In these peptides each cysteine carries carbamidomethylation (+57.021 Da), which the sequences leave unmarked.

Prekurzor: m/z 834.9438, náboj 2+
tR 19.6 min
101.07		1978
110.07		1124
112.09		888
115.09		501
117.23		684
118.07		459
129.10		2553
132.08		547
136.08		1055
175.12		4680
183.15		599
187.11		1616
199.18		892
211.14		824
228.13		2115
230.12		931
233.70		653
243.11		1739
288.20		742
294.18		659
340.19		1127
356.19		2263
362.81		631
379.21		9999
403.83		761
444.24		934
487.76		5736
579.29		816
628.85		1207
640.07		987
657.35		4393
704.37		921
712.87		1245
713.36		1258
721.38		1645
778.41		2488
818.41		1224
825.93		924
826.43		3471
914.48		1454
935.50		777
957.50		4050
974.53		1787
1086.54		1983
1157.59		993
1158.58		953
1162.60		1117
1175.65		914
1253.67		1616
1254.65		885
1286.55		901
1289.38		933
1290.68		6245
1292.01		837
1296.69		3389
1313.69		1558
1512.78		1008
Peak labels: Imm-Q = 101.07; Imm-R-NH3 = 112.09; y1 = 175.12; int(PI-CO) = 183.15; int(PI) = 211.14; b2 = 228.13; int(NQ) = 243.11; b3 = 356.19; y3 = 379.21; y8^2+ = 487.76; y11^2+ = 657.35; y12-NH3^2+ = 712.87; y12-NH3^2+ isotope = 713.36; y12^2+ = 721.38; y13^2+ = 778.41; prec-H2O^2+ = 825.93; prec-NH3^2+ = 826.43; y8-NH3 = 957.50; y8 = 974.53; y9-NH3 = 1086.54; b10 = 1175.65; b11 = 1290.68; y11 = 1313.69
Possible sequences: {"INQPIEPLNRDFGR": 0.99}
Chemical formula: C73H117N23O22 | Calculated mass: 1667.8744 Da | Organism: Homo sapiens | Observed mass: 1667.873 Da | Stretches of unproven order: P4-E6, P7-R10, F12-G13

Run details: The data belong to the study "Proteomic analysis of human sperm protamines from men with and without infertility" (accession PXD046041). This one is from Homo sapiens. Experimental condition: material: sperm; extract: acid-extracted protamines, gel bands of protamine 1 and 2. The digesting enzyme was trypsin. Instrument = Orbitrap Fusion Lumos.